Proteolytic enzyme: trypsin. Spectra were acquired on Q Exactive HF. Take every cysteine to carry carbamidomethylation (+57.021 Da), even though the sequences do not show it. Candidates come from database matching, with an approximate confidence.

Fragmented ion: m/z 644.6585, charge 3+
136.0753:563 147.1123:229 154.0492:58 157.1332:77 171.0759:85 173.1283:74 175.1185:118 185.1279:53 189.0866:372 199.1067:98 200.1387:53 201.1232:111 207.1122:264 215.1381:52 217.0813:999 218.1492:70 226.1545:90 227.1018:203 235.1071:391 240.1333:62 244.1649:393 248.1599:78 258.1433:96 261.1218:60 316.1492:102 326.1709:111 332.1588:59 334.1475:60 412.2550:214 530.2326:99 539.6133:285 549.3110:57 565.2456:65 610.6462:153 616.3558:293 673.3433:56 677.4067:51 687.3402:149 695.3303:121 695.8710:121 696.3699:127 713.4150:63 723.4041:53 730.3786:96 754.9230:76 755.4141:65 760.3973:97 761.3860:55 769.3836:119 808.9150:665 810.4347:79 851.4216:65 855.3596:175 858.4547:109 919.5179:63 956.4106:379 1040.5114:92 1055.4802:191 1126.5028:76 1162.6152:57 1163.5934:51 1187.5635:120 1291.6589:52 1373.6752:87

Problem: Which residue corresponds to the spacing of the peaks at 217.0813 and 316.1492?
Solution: They sit 99.0679 apart, and that matches valine (V) (residue mass 99.0684).

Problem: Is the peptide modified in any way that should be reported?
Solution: No, none to report.

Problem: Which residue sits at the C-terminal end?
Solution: Lysine (K).

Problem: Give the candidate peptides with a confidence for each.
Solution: SEVPEVENELEKHPAPK (very likely, 90%)

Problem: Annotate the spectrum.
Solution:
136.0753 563 unknown
147.1123 229 y1
154.0492 58 unknown
157.1332 77 unknown
171.0759 85 unknown
173.1283 74 unknown
175.1185 118 unknown
185.1279 53 unknown
189.0866 372 a2
199.1067 98 unknown
200.1387 53 unknown
201.1232 111 unknown
207.1122 264 unknown
215.1381 52 unknown
217.0813 999 b2
218.1492 70 unknown
226.1545 90 y2-H2O
227.1018 203 unknown
235.1071 391 unknown
240.1333 62 unknown
244.1649 393 y2
248.1599 78 unknown
258.1433 96 unknown
261.1218 60 unknown
316.1492 102 b3
326.1709 111 internal-EVP
332.1588 59 unknown
334.1475 60 unknown
412.2550 214 y4
530.2326 99 unknown
539.6133 285 y14+++
549.3110 57 y5
565.2456 65 unknown
610.6462 153 unknown
616.3558 293 unknown
673.3433 56 unknown
677.4067 51 y6
687.3402 149 unknown
695.3303 121 unknown
695.8710 121 y12++
696.3699 127 y12++ isotope
713.4150 63 unknown
723.4041 53 unknown
730.3786 96 unknown
754.9230 76 unknown
755.4141 65 unknown
760.3973 97 unknown
761.3860 55 unknown
769.3836 119 unknown
808.9150 665 y14++
810.4347 79 unknown
851.4216 65 unknown
855.3596 175 unknown
858.4547 109 y15++
919.5179 63 unknown
956.4106 379 unknown
1040.5114 92 unknown
1055.4802 191 unknown
1126.5028 76 unknown
1162.6152 57 y10
1163.5934 51 unknown
1187.5635 120 unknown
1291.6589 52 y11
1373.6752 87 unknown
Probable co-eluting peptide: YAVTCSQFDAK (2+, m/z 645.29): 218.15: y2; 235.11: b2; 695.33: y6; 855.36: y7; 956.41: y8; 1055.48: y9